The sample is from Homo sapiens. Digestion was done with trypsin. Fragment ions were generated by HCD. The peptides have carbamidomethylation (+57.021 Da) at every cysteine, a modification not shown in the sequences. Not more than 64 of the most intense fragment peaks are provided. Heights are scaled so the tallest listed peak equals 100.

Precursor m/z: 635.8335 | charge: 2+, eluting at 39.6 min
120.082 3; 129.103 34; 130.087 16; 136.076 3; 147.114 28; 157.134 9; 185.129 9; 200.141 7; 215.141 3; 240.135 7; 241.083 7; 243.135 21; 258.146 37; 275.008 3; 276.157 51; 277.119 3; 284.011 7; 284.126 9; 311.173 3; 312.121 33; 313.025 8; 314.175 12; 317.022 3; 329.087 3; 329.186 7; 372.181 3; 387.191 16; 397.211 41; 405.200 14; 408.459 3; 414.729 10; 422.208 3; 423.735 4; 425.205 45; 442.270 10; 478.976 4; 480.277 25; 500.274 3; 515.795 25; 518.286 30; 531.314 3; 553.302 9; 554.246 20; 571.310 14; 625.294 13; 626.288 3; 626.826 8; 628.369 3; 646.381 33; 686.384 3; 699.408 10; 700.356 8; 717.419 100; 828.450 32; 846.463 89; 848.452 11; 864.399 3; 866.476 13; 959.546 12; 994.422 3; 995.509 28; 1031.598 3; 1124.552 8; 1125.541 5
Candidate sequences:
1. [Gln->pyro-Glu]-QEALEAKLEEK (99%)
Modifications: cyclisation to pyroglutamate on the N-terminus
Formula: C55H91N13O21
Share of listed intensity explained: 89%
Cleavages seen: 9 of 10
Source protein: Chromatin assembly factor 1 subunit A (CHAF1A, Q13111)
Species: Homo sapiens
Residues whose order the peaks leave open: Q1-E2
Peak labels:
y1 +K: 147.114
y2 +E: 276.157
y3 +E: 405.200
y4 +L: 518.286
y5 +K: 646.381
y6 +A: 717.419
y7 +E: 846.463
y7²⁺: 423.735
y8 +L: 959.546
y8²⁺: 480.277
y9²⁺ +A: 515.795
b2 +[Gln->pyro-Glu]-QE: 241.083
b3 +A: 312.121
b4 +L: 425.205
b5 +E: 554.246
b9: 995.509
b10 +E: 1124.552
y1-H2O: 129.103
y1-NH3: 130.087
y2-H2O: 258.146
y3-H2O: 387.191
y4-H2O: 500.274
y5-H2O: 628.369
y6-H2O: 699.408
y7-H2O: 828.450
y7-H2O²⁺: 414.729
y10-H2O²⁺: 571.310
b8-H2O: 848.452
a3: 284.126
a4: 397.211
p-H2O²⁺: 626.826
internal AL-CO: 157.134
internal AL: 185.129
internal AK: 200.141
internal LE-CO: 215.141
internal LE: 243.135
internal EAK-H2O: 311.173
internal EAL: 314.175
internal EAK: 329.186
internal LEE: 372.181
internal LEAK: 442.270